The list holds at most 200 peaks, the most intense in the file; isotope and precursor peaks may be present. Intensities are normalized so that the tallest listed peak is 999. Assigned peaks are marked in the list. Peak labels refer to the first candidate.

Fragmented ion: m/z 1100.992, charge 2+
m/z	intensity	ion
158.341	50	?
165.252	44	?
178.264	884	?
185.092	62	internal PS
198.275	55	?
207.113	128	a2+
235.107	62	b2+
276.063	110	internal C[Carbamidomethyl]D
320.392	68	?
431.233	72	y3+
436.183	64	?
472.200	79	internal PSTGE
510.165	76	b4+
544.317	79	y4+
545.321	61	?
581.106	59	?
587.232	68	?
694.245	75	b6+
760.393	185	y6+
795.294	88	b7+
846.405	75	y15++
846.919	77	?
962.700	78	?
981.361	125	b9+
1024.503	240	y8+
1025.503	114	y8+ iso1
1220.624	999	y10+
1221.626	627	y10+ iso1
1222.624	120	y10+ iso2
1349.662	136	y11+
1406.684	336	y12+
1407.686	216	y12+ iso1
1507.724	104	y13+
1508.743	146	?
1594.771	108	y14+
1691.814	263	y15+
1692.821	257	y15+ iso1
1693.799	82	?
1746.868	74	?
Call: AYC[Carbamidomethyl]DPSTGEPVTYSELQQR
Confidence in the match: very strong
Modifications: carbamidomethylation on C3
Chemical formula: C93H141N25O35S
Calculated mass: 2199.9743 Da
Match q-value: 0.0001
Source protein: Plectin (PLEC, A0A8I5N612)
Protein positions: 3299-3317
Measured neutral mass: 2199.969 Da

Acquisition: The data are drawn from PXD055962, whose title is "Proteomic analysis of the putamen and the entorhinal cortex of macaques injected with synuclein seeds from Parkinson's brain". Experimental condition: organism: Papio (baboon). Digest: trypsin. The peptide ions were fragmented by HCD; the mass spectrometer was Orbitrap Fusion Lumos.